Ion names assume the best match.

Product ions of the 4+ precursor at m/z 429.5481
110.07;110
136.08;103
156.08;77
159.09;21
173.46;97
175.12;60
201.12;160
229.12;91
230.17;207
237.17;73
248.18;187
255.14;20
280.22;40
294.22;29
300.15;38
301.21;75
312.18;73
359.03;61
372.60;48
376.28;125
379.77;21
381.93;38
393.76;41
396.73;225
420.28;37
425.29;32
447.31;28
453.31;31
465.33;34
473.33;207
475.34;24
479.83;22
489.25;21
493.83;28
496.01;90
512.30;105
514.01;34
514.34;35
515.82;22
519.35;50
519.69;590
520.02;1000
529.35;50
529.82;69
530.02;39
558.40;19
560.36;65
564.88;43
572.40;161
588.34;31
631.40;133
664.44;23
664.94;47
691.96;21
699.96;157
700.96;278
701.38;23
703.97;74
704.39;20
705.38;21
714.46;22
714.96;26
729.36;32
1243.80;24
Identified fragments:
376.28,y(1)
475.34,y(2)
572.40,y(3)
465.33,y(4)(2+)
564.88,y(6)(2+)
294.22,b(1)(2+)
393.76,b(3)(2+)
381.93,b(4)(3+)
447.31,b(6)(3+)
425.29,precursor-NH3(4+)
230.17,tag ion
Proposed sequence: (+229.16)-K(+229.16)AQK(+229.16)PVK(+229.16), probability 0.90
Modified residues: a TMT 6/10/11-plex tag on the N-terminus, a TMT 6/10/11-plex tag on K1, a TMT 6/10/11-plex tag on K4 and a TMT 6/10/11-plex tag on K7 | Formula: C68[13C]16H147N15[15N]4O17 | Error: -0.4 ppm | Explained intensity: 13% | Bonds covered: 5 of 6 | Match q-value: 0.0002 | From protein: Vacuolar protein sorting-associated protein 4B (VPS4B, O75351) | Organism: Homo sapiens | Residues whose order the peaks leave open: A2-Q3

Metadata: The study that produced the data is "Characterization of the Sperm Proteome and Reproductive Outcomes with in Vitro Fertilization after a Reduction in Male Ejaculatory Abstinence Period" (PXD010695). The biological source of the sample is Homo sapiens. Sample details: material: sperm from semen; clinical group: normal. Proteins were cut into peptides with trypsin. MS instrument: Orbitrap Fusion | fragmentation: HCD.